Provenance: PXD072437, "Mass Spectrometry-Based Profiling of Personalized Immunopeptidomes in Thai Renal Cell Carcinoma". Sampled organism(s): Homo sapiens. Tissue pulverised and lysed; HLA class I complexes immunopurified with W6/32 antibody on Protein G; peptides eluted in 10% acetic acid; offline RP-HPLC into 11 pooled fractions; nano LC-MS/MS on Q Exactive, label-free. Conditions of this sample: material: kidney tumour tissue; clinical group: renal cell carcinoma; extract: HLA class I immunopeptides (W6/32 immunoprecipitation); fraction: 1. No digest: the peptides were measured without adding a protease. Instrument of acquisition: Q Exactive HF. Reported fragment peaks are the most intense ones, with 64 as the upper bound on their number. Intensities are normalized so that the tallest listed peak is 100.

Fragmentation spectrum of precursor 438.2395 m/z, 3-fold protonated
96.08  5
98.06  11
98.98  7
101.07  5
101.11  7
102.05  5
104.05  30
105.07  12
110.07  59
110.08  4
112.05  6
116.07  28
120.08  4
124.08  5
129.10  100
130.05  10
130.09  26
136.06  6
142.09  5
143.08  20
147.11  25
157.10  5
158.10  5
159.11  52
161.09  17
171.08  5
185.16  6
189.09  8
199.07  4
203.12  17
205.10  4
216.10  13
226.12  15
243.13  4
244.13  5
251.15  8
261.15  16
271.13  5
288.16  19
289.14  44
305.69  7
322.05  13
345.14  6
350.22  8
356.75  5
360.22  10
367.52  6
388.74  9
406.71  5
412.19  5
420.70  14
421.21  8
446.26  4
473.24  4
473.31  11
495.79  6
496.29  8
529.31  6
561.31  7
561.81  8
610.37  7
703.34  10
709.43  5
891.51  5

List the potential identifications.
KSQEMVHLVNK
Assignment confidence: confident, 99%
Close rivals: none

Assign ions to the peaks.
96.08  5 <?>
98.06  11 <?>
98.98  7 <?>
101.07  5 <Q immonium>
101.11  7 <a1>
102.05  5 <E immonium>
104.05  30 <M immonium>
105.07  12 <?>
110.07  59 <H immonium>
110.08  4 <?>
112.05  6 <?>
116.07  28 <?>
120.08  4 <?>
124.08  5 <?>
129.10  100 <y1-H2O>
130.05  10 <?>
130.09  26 <y1-NH3>
136.06  6 <?>
142.09  5 <?>
143.08  20 <?>
147.11  25 <y1>
157.10  5 <?>
158.10  5 <?>
159.11  52 <?>
161.09  17 <?>
171.08  5 <?>
185.16  6 <?>
189.09  8 <?>
199.07  4 <?>
203.12  17 <?>
205.10  4 <?>
216.10  13 <?>
226.12  15 <?>
243.13  4 <?>
244.13  5 <y2-NH3>
251.15  8 <?>
261.15  16 <y2>
271.13  5 <?>
288.16  19 <?>
289.14  44 <?>
305.69  7 <y5²⁺>
322.05  13 <?>
345.14  6 <internal SQE>
350.22  8 <internal VHL>
356.75  5 <?>
360.22  10 <y3>
367.52  6 <?>
388.74  9 <?>
406.71  5 <?>
412.19  5 <b7-NH3²⁺>
420.70  14 <b7²⁺>
421.21  8 <?>
446.26  4 <?>
473.24  4 <?>
473.31  11 <y4>
495.79  6 <?>
496.29  8 <?>
529.31  6 <?>
561.31  7 <?>
561.81  8 <?>
610.37  7 <y5>
703.34  10 <b6>
709.43  5 <y6>
891.51  5 <?>

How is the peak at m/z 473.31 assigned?
m/z 473.31 = y4; the last 4 residues (LVNK), charge 1+.